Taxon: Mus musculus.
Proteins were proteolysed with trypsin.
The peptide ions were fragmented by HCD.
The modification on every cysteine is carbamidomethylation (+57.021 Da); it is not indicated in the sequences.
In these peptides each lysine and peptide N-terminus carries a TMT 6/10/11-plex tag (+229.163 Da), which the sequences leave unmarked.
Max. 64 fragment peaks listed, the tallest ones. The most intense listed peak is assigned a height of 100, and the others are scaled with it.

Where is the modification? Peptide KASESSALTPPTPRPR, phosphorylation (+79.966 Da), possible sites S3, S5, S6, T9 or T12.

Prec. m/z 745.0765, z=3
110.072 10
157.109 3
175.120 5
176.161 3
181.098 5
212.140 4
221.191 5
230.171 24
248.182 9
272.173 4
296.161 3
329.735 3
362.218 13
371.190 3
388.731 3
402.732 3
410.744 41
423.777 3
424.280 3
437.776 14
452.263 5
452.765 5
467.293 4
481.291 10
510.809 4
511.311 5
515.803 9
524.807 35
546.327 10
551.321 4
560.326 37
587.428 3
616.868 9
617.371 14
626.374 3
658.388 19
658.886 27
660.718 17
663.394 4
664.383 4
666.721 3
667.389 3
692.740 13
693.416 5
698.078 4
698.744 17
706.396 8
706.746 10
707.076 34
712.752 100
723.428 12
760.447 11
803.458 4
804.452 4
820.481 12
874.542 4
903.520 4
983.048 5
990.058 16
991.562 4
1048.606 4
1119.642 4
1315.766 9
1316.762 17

The peptide is KASESSALT[Phospho]PPTPRPR; the site is T9. The evidence from b6(2+) at 524.807, b7(2+) at 560.326 and b8(2+) at 616.868 fits T9 and not S6. A modification at T9 accounts for y6(2+) at 362.218, y7(2+) at 410.744 and y6 at 723.428, whereas one at T12 does not. Localization to T9 is in line with b5(2+) at 481.291, b6(2+) at 524.807 and b7(2+) at 560.326; localization to S5 is not.

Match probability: 99%
Fragment ions: 410.744: y7(2+), 560.326: b7(2+), 524.807: b6(2+), 658.886: b9-98(2+) 13C, 230.171: whole tag, 658.388: b9-98(2+), 437.776: b4(2+), 362.218: y6(2+), 723.428: y6, 820.481: y7, 481.291: b5(2+), 616.868: b8(2+), 515.803: b6-18(2+), 1315.766: b9-98, 706.396: y6-17, 175.120: y1, 452.765: y8-98(2+) 13C, 452.263: y8-98(2+), 551.321: b7-18(2+), 1048.606: b6, 272.173: y2, 1119.642: b7, 803.458: y7-17, 903.520: y8-98, 874.542: b4, 626.374: y5, 157.109: y1-18, 587.428: b1, 296.161: int PPT, 329.735: b2(2+)